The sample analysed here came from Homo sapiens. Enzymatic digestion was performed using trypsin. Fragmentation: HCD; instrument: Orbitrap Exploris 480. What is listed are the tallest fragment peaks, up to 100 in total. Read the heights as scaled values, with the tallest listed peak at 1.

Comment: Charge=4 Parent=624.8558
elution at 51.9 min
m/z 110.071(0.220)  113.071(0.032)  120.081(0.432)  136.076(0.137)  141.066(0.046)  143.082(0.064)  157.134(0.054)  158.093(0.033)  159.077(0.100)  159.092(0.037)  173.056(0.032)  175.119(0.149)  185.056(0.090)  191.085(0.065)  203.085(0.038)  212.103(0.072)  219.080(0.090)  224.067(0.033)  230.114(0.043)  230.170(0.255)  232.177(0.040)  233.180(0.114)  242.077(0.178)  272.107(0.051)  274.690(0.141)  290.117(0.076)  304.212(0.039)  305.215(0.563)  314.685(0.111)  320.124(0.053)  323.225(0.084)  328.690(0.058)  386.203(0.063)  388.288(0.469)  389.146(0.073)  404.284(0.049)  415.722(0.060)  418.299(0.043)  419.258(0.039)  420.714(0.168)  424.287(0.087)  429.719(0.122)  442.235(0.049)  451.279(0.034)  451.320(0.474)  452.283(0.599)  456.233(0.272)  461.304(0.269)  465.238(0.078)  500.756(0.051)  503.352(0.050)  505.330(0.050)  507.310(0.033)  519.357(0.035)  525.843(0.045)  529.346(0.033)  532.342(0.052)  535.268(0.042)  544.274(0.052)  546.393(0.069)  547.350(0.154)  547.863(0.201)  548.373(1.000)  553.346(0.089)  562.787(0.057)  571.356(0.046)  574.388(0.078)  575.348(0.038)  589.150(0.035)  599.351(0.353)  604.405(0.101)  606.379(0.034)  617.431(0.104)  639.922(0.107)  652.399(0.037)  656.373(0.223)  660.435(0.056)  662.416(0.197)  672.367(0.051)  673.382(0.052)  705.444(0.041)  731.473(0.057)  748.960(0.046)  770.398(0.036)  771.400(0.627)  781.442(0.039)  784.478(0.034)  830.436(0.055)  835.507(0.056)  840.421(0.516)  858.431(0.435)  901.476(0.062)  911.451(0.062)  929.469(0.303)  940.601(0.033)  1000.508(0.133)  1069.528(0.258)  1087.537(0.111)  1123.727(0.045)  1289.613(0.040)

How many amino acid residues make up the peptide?
Its length is 15 residues.

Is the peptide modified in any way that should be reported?
Yes, the peptide has a TMTpro tag on the N-terminus, a TMTpro tag on K12 and a TMTpro tag on K15.

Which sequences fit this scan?
(+304.21)-FFGDSAASMAIK(+304.21)NPK(+304.21) (high, 99%)

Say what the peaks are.
451.320 y1, 548.373 y2, 274.690 y2++, 662.416 y3, 547.863 y4++, 604.405 y5++, 639.922 y6++, 705.444 y7++, 748.960 y8++, 784.478 y9++, 452.283 b1, 599.351 b2, 656.373 b3, 771.400 b4, 858.431 b5, 929.469 b6, 1000.508 b7, 1087.537 b8, 1289.613 b10, 840.421 b5-H2O, 911.451 b6-H2O, 1069.528 b8-H2O, 424.287 a1, 571.356 a2, 830.436 a5, 901.476 a6, 141.066 int SA-H2O, 143.082 int AA, 159.077 int SA, 173.056 int GD, 191.085 int SM-CO, 203.085 int MA, 212.103 int NP, 219.080 int SM, 230.114 int SAA, 272.107 int ASM-H2O, 290.117 int ASM, 320.124 int FGD, 519.357 int K(+304.21)N-CO, 546.393 int IK(+304.21), 547.350 int K(+304.21)N, 617.431 int AIK(+304.21), 660.435 int IK(+304.21)N, 731.473 int AIK(+304.21)N, 120.081 immonium F, 305.215 tag ion